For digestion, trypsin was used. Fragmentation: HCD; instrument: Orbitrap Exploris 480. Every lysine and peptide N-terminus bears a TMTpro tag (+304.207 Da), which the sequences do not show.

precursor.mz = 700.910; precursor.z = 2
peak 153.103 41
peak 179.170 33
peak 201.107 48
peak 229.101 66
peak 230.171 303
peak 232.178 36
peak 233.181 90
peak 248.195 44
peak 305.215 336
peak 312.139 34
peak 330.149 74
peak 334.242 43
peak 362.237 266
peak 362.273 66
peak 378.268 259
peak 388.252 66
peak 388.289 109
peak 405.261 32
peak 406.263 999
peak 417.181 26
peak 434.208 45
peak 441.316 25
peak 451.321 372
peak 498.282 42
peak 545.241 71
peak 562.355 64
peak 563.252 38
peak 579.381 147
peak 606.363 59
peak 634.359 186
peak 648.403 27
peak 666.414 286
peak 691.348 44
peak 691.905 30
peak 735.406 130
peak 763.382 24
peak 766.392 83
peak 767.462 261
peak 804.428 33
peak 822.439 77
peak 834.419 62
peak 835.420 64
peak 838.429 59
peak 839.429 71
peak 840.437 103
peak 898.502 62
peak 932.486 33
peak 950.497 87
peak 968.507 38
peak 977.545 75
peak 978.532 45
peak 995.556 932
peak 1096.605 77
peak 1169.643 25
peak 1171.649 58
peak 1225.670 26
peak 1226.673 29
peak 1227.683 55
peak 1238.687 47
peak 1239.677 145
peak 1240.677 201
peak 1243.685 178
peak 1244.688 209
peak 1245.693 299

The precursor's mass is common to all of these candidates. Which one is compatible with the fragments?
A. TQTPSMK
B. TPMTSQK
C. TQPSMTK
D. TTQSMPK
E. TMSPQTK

It is B, TPMTSQK.

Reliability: confident, 99%
What each peak is: 201.107 (internal PM-CO); 229.101 (internal PM); 305.215 (intact tag); 312.139 (internal PMT-H2O); 330.149 (internal PMT); 378.268 (a1); 406.263 (b1); 417.181 (internal PMTS); 451.321 (y1); 498.282 (y6^2+); 545.241 (internal PMTSQ); 562.355 (y2-NH3); 579.381 (y2); 606.363 (a3); 634.359 (b3); 648.403 (y3-H2O); 666.414 (y3); 691.905 (p-H2O^2+); 735.406 (b4); 767.462 (y4); 804.428 (b5-H2O); 822.439 (b5); 898.502 (y5); 932.486 (b6-H2O); 950.497 (b6); 977.545 (y6-H2O); 978.532 (y6-NH3); 995.556 (y6)